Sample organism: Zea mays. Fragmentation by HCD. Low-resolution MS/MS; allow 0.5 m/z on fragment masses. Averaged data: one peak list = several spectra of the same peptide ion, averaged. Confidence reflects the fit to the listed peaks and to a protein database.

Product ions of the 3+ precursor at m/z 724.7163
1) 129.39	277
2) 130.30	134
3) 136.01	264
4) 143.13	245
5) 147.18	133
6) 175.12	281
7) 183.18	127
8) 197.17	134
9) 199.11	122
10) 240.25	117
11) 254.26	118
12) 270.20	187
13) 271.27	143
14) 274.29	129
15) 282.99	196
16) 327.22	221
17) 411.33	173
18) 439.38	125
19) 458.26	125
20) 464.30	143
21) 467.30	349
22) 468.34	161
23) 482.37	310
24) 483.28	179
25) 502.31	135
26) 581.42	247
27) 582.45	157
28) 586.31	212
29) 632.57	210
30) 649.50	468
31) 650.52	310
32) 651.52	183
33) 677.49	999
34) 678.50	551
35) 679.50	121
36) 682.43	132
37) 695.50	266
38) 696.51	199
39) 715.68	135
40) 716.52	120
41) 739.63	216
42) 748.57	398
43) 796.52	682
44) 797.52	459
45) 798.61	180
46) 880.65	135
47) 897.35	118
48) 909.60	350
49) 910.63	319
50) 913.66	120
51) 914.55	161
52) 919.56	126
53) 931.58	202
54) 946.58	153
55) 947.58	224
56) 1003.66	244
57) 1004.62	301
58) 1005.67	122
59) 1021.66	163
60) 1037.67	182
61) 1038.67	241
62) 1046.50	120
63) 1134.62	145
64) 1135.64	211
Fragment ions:
- 175.12: y(1)+ +R
- 274.29: y(2)+ +V
- 411.33: y(3)+ +H
- 482.37: y(4)+ +A
- 581.42: y(5)+ +V
- 797.52: y(7)+ +TN[+0.9840]
- 910.63: y(8)+ +L
- 1038.67: y(9)+ +Q
- 748.57: y(14)++
- 467.30: b(4)+
- 282.99: b(5)++ +P
- 677.49: b(6)+ +I
- 946.58: b(9)+ +PGN[+0.9840]
- 1003.66: b(10)+ +G
- 502.31: b(10)++
- 1134.62: b(11)+ +M
- 796.52: b(15)++
- 1021.66: y(9)-NH3+
- 439.38: a(4)+
- 649.50: a(6)+
- 678.50: b(6)+ isotope
- 798.61: y(7)+ isotope
Leading candidate: NRPVPIPGN[+0.9840]GMQLTN[+0.9840]VAHVR
Certainty: toss-up
Other possibilities: NRPVPIPGN[+0.9840]GMQ[+0.9840]LTNVAHVR [toss-up]
Too few site-determining ions to place the modification firmly.